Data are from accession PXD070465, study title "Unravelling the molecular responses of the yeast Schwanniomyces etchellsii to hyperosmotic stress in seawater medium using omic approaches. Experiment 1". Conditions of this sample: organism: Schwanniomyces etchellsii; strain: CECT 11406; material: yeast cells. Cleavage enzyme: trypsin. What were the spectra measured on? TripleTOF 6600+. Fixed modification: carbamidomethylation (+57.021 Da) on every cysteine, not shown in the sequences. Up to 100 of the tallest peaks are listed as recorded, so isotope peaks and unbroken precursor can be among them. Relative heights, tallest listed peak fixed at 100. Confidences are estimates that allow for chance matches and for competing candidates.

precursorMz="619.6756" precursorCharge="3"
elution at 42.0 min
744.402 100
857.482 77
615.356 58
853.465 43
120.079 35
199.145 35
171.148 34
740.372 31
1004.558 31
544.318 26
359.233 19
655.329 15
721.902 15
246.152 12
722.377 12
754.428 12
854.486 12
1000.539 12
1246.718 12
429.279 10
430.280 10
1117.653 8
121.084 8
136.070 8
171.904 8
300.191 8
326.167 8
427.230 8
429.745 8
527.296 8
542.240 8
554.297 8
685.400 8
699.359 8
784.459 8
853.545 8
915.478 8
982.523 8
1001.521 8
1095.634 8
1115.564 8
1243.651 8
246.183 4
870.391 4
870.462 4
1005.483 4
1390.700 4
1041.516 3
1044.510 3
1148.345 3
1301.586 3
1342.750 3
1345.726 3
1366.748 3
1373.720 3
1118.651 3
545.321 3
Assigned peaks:
744.40,y7
857.48,y8
615.36,y6
853.47,b8
120.08,immonium F
199.15,b2
171.15,a2
740.37,b7
1004.56,y9
544.32,y5
359.23,y3
721.90,y13 2+
246.15,y2
722.38,b7-H2O
1000.54,b9
430.28,y4
1117.65,y10
121.08,immonium F isotope
300.19,b3
527.30,y5-NH3
982.52,b9-H2O
870.46,y16-H2O 2+
1345.73,y12
1118.65,y10 isotope
545.32,y5 isotope
Plausible peptides: {"VVTDPVELFLEANALAR": "99%"}
Share of listed intensity explained: 73% | Backbone bonds with an ion: 13 of 16 | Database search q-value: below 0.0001 | Stretches of unproven order: V6-E7, A16-R17